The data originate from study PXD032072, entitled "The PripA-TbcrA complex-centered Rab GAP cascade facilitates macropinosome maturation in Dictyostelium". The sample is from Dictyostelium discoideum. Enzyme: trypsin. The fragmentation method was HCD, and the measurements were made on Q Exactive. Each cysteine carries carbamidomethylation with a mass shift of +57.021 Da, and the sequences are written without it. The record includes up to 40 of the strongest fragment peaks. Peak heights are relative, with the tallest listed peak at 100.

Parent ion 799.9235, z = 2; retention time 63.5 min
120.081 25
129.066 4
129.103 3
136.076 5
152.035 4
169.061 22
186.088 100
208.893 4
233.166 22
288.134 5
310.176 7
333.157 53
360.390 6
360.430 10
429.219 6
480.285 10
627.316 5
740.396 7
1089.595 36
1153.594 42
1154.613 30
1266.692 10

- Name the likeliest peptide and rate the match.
  GQFIGGADILM[+15.9949]GLYK
Chance of being right: 99%

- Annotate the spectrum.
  {"y2": 310.176, "y4": 480.285, "y5": 627.316, "y6": 740.396, "y11": 1153.594, "y12": 1266.692, "b2": 186.088, "b3": 333.157, "y1-H2O": 129.103, "y11-CH4SO": 1089.595, "b2-NH3": 169.061, "b4-NH3": 429.219, "int GA": 129.066, "F immonium": 120.081, "Y immonium": 136.076}

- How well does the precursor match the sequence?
  The calculated m/z is 799.9160, so the error is +9.4 ppm.

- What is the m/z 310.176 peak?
  m/z 310.176 corresponds to y2, i.e. the last 2 residues (YK), charge 1+.